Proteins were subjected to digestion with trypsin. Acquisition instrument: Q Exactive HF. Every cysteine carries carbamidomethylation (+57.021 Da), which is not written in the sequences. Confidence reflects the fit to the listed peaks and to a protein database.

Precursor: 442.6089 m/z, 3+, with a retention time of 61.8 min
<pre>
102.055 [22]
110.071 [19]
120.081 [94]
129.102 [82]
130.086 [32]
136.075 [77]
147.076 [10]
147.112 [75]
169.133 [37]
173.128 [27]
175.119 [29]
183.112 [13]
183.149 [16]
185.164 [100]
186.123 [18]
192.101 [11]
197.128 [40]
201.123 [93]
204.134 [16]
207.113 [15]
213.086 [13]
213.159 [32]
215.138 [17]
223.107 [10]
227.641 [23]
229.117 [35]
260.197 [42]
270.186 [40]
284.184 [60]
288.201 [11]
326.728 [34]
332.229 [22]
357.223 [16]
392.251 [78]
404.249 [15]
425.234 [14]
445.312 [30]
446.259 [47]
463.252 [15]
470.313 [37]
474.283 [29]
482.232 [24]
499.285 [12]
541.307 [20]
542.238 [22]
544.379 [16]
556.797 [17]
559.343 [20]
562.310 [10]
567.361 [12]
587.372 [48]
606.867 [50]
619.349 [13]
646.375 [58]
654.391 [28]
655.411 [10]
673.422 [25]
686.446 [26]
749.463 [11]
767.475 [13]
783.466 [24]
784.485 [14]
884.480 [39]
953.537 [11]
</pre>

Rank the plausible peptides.
1. ISRLPLSLGELK [secure]

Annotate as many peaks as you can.
201.123 b2, 129.102 y1-H2O, 147.112 y1, 284.184 b5^2, 646.375 y6, 606.867 y11^2, 446.259 y4, 260.197 y2, 130.086 y1-NH3, 173.128 a2, 102.055 imm E, 559.343 y5, 357.223 b3, 183.112 b2-H2O, 767.475 b7, 567.361 b5, 749.463 b7-H2O
Further peaks fit a co-eluting peptide: VLDLTELHSLGK, 3+, precursor 442.25. Ions: 204.134 y2, 213.159 b2, 404.249 y4, 541.307 y5, 654.391 y6, 884.480 y8